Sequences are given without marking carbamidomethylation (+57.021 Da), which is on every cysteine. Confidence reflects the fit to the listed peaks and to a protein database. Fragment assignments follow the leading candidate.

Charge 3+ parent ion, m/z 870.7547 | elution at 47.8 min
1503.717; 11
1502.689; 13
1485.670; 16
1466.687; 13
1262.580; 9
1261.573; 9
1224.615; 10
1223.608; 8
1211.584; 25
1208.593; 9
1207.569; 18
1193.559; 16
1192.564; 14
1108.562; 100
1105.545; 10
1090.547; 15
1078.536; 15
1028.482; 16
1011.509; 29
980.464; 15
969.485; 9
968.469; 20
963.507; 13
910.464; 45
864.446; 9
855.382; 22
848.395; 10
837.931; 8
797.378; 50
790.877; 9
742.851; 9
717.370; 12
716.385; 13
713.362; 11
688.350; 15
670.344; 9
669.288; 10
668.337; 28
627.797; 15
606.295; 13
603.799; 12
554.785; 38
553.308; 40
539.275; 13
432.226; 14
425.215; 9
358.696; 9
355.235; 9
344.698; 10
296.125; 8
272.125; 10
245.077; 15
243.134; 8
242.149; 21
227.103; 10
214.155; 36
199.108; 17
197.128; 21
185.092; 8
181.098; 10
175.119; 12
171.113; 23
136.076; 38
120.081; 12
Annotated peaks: {"y4": 553.308, "y5": 668.337, "y6": 797.378, "y7": 910.464, "y8": 1011.509, "y9": 1108.562, "y9^2+": 554.785, "b2": 242.149, "b3": 355.235, "b12": 1502.689, "y9-H2O": 1090.547, "b6-H2O": 716.385, "b6-NH3": 717.370, "b6-H2O^2+": 358.696, "b7-H2O^2+": 432.226, "b8-NH3": 963.507, "b9-NH3": 1078.536, "b9-H2O^2+": 539.275, "b10-NH3": 1207.569, "b10-H2O^2+": 603.799, "b12-NH3": 1485.670, "b12-H2O^2+": 742.851, "a2": 214.155, "internal PT-CO": 171.113, "internal PT-H2O": 181.098, "internal PT": 199.108, "internal IE": 243.134, "internal DE": 245.077, "imm(F)": 120.081, "imm(Y)": 136.076}
Peptide: QLIQNHFVDEYDPTIEDSYRK
Estimated probability: 0.99
Lower-ranked matches: none found
Modifications: none
Formula: C116H172N30O39
Calculated monoisotopic mass: 2609.2398 Da
Precursor error: +0.9 ppm
Intensity explained: 63%
Order not fixed by the main ion series: Q1-L2, Q4-D12, S18-K21

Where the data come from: Species: Homo sapiens. Sample details: clinical group: histologically normal; time: adult; material: monocytes; extract: basic reversed-phase peptide fractionation; method: basic reversed-phase fractionation, LTQ Orbitrap Elite; fraction: 16. The peptide ions were fragmented by HCD.